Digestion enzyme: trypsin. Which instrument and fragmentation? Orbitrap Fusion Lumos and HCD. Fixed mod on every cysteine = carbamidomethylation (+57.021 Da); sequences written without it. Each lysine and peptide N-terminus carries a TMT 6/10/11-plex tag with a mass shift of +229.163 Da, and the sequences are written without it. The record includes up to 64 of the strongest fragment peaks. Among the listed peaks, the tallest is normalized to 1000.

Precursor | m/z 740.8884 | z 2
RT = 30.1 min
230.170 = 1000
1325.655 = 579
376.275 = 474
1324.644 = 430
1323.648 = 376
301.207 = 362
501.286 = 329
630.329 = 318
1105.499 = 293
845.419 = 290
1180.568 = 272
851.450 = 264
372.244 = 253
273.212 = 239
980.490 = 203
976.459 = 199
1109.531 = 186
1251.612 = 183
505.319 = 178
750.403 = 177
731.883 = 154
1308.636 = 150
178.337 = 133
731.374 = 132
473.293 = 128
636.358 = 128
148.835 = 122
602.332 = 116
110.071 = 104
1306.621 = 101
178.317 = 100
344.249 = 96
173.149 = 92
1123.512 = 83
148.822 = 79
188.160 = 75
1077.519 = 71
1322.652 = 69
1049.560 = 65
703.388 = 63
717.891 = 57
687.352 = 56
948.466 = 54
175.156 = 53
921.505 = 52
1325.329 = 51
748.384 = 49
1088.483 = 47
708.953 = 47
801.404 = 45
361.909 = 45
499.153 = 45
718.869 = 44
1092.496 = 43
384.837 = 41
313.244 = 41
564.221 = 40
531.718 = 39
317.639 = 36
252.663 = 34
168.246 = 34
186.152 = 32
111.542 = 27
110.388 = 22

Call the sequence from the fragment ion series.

The precursor, m/z 740.8884 with charge state 2+, has neutral mass 1479.762 Da.

y ions: C-terminus first, starting mass water plus a proton (19.018):
y1 376.275: +357.257 = K(+229.16)
y2 505.319: +129.044 = E
y3 636.358: +131.039 = M
y4 750.403: +114.045 = N
y5 851.450: +101.047 = T
y6 980.490: +129.040 = E
y7 1109.531: +129.041 = E
y8 1180.568: +71.037 = A
Last y ion to MH+: 300.20 = A with the terminal +229.16

Reading the b ions from the N-terminus, with a proton (1.007) as the start:
b1 301.207: +300.200 = A with the terminal +229.16
b2 372.244: +71.037 = A
b3 501.286: +129.042 = E
b4 630.329: +129.043 = E
b5 731.374: +101.045 = T
b6 845.419: +114.045 = N
b7 976.459: +131.040 = M
b8 1105.499: +129.040 = E
Interval from the last b ion to the full peptide (MH+ less H2O): 357.26 = K(+229.16)

We match the spectrum to AAEETNMEK, calculated mass 1479.764 Da.

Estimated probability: 0.99
Matched peaks: cleaved tag at 230.170, a1 at 273.212, b1 at 301.207, a2 at 344.249, b2 at 372.244, y1 at 376.275, a3 at 473.293, b3 at 501.286, y2 at 505.319, a4 at 602.332, b4 at 630.329, y3 at 636.358, b5 at 731.374, p-H2O^2 at 731.883, y4 at 750.403, b6 at 845.419, y5 at 851.450, a7 at 948.466, b7 at 976.459, y6 at 980.490, b8-NH3 at 1088.483, y7-NH3 at 1092.496, b8 at 1105.499, y7 at 1109.531, y8 at 1180.568